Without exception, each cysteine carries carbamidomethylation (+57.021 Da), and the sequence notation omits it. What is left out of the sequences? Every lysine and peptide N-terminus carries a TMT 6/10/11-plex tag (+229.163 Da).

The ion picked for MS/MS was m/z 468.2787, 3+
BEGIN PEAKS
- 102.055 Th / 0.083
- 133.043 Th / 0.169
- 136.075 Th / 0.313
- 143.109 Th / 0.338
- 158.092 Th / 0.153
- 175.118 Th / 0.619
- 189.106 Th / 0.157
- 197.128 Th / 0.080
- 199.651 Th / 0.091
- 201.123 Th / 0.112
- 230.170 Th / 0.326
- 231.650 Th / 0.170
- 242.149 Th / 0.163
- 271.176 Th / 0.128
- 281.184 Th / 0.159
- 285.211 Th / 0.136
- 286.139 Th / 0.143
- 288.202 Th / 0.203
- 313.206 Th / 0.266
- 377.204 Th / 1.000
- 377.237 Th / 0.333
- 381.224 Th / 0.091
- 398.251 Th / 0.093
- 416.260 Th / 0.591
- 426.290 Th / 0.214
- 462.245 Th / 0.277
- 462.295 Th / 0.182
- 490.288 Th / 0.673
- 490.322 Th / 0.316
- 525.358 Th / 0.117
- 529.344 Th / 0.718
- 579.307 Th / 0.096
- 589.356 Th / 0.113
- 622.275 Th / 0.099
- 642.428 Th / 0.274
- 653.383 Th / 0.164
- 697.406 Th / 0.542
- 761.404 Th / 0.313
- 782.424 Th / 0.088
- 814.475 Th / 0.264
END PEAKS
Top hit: M[+15.9949]LVGDIIQIR (99%)
Precursor mass error: -5.3 ppm
Matched intensity: 68%
Backbone bonds with an ion: 8 of 9
Protein: Dedicator of cytokinesis protein 2 (Dock2, Q8C3J5)
Residues: 385-394
Protein's organism: Mus musculus
Assignments:
* 158.092 = y(1)-NH3
* 175.118 = y(1)
* 230.170 = whole tag
* 242.149 = int(IQ)
* 271.176 = y(2)-NH3
* 286.139 = int(GDI)
* 288.202 = y(2)
* 313.206 = y(5)-NH3++
* 377.204 = b(1)
* 398.251 = y(3)-H2O
* 416.260 = y(3)
* 426.290 = b(2)-CH4SO
* 462.295 = a(2)
* 490.288 = b(2)
* 525.358 = b(3)-CH4SO
* 529.344 = y(4)
* 589.356 = b(3)
* 642.428 = y(5)
* 697.406 = b(5)-CH4SO
* 761.404 = b(5)
* 814.475 = y(7)

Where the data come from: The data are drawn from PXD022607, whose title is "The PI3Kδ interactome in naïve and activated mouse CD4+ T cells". Sample from Mus musculus. Sample conditions: material: CD4+ T cell blasts; extract: streptavidin affinity purification; mixed: p110δ-AviTag vs control pull-down, unstimulated vs TCR-stimulated. Digestion of the proteins employed trypsin. Data were collected with HCD fragmentation on Q Exactive Plus.